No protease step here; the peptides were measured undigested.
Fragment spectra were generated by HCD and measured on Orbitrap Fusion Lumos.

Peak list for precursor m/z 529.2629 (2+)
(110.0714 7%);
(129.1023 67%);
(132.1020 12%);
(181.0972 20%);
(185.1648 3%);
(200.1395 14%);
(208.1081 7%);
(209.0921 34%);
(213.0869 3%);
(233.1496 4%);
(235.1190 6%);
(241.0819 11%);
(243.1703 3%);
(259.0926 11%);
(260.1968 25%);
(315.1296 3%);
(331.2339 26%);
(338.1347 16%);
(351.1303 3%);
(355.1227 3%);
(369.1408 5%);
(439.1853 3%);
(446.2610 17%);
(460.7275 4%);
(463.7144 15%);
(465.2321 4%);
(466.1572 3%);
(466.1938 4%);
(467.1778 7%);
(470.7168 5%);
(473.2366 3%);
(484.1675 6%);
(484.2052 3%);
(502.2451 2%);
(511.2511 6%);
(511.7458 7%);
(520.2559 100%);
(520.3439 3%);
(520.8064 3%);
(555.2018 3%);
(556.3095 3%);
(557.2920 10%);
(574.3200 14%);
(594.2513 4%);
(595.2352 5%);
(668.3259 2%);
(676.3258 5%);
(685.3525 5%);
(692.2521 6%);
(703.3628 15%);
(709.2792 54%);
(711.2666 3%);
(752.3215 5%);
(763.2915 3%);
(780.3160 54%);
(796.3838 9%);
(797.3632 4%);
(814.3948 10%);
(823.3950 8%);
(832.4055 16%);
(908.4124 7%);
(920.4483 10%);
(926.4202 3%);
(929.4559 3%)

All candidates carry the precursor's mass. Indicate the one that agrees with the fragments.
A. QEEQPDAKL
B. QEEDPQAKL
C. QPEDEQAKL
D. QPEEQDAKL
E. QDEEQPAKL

Best fit: D
Number of matched b and y ions: 8 for A, 7 for B, 9 for C, 12 for D and 7 for E.

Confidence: very strong, 99%
Fragment ions:
132.1020	y1
200.1395	AK internal
208.1081	b2-H2O
209.0921	b2-NH3
241.0819	EE-H2O internal
243.1703	y2-NH3
259.0926	EE internal
260.1968	y2
315.1296	QDA internal
331.2339	y3
338.1347	b3-NH3
446.2610	y4
463.7144	b8^2
465.2321	y8^2
466.1938	b4-H2O
467.1778	b4-NH3
484.2052	b4
520.2559	precursor-H2O^2
556.3095	y5-H2O
557.2920	y5-NH3
574.3200	y5
594.2513	b5-H2O
595.2352	b5-NH3
685.3525	y6-H2O
703.3628	y6
709.2792	b6-H2O
780.3160	b7-H2O
814.3948	y7-H2O
832.4055	y7
908.4124	b8-H2O
926.4202	b8
929.4559	y8